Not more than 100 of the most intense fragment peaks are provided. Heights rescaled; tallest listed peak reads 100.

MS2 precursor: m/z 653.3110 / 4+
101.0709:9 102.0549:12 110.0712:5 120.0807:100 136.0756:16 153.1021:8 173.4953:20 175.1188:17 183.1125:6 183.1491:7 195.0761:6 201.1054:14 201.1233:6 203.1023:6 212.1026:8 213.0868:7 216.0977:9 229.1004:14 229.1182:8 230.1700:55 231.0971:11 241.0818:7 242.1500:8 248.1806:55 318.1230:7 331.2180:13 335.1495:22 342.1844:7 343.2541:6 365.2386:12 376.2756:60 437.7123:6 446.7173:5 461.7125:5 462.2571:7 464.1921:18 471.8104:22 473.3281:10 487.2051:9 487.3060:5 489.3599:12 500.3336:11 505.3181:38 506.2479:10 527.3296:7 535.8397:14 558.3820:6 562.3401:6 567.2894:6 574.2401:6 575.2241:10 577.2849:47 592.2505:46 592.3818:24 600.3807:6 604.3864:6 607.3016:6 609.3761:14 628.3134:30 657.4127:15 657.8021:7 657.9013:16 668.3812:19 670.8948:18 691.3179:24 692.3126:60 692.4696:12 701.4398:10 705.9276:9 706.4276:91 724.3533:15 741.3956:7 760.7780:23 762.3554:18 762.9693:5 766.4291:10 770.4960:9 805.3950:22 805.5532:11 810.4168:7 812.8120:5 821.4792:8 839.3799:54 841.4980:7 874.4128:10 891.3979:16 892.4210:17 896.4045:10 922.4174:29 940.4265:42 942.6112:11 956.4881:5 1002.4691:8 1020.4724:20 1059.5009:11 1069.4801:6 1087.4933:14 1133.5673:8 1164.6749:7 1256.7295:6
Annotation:
101.0709: Imm-Q
102.0549: Imm-E
175.1188: y1
230.1700: whole tag
318.1230: y2-NH3
335.1495: y2
464.1921: y3
487.2051: internal-EVEE
506.2479: b2
574.2401: y4-H2O
575.2241: y4-NH3
577.2849: b3
592.2505: y4
628.3134: b4-CH4SO
691.3179: y5
692.3126: b4
741.3956: b5-CH4SO
762.3554: y6
805.3950: b5
874.4128: b6-H2O
891.3979: y7
892.4210: b6
956.4881: b7-CH4SO
1002.4691: b7-H2O
1133.5673: b8
Candidates, best first:
#1 (+229.16)-M(+15.99)EADLSQLQTEVEEAVQEC(+57.02)R (0.99)
Monoisotopic mass: 2609.2152 Da
Mass error: -0.1 ppm
Share of listed intensity explained: 30%
Bonds covered: 13 of 19
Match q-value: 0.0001
Precursor neutral mass: 2609.215 Da
Order not shown by the fragments: M1-E2, Q7-L8, Q9-E13

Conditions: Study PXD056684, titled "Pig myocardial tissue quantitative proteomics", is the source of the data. Organism of origin: Sus scrofa domesticus. The sample: strain: Large White; material: myocardial tissue. Protein digestion was performed with trypsin. The peptide ions were fragmented by HCD; the mass spectrometer was Orbitrap Fusion.